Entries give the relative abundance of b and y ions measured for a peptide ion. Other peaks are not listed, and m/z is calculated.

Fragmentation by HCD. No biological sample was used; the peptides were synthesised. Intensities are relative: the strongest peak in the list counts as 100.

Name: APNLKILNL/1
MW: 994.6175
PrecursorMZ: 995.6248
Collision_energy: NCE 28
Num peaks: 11
169.097 2 b2+
283.140 13 b3+
396.224 37 b4+
524.319 46 b5+
600.408 14 y5+
637.403 100 b6+
713.492 7 y6+
750.487 73 b7+
827.535 5 y7+
864.530 31 b8+
924.588 4 y8+

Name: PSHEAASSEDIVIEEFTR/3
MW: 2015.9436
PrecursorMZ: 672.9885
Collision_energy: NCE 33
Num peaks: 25
175.119 9 y1+
276.167 4 y2+
297.138 1 b6++
322.151 4 b3+
384.170 1 b8++
397.706 1 y6++
423.235 13 y3+
448.691 4 b9++
451.194 8 b4+
506.204 63 b10++
522.231 9 b5+
552.278 30 y4+
562.746 8 b11++
593.268 18 b6+
680.300 10 b7+
681.320 67 y5+
767.332 5 b8+
794.404 100 y6+
893.473 55 y7+
896.374 5 b9+
1006.557 7 y8+
1011.401 62 b10+
1121.584 5 y9+
1124.485 21 b11+
1223.554 7 b12+

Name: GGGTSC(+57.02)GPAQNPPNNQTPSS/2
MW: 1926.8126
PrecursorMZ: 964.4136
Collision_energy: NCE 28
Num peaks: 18
193.082 6 y2+
273.119 1 b4+
290.135 82 y3+
391.182 17 y4+
577.203 2 b7+
745.293 4 b9+
844.380 8 y8+
873.352 11 b10+
941.432 100 y9+
987.395 27 b11+
1055.475 9 y10+
1084.448 4 b12+
1183.534 1 y11+
1295.543 2 b14+
1408.645 2 y14+
1409.586 3 b15+
1537.645 4 b16+
1638.693 13 b17+

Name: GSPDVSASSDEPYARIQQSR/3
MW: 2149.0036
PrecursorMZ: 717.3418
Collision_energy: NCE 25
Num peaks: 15
145.061 3 b2+
357.140 5 b4+
456.209 12 b5+
543.241 3 b6+
559.807 8 y9++
614.278 2 b7+
624.328 9 y10++
681.842 6 y11++
725.358 10 y12++
768.874 34 y13++
804.392 37 y14++
847.908 100 y15++
897.442 25 y16++
954.956 14 y17++
1003.482 20 y18++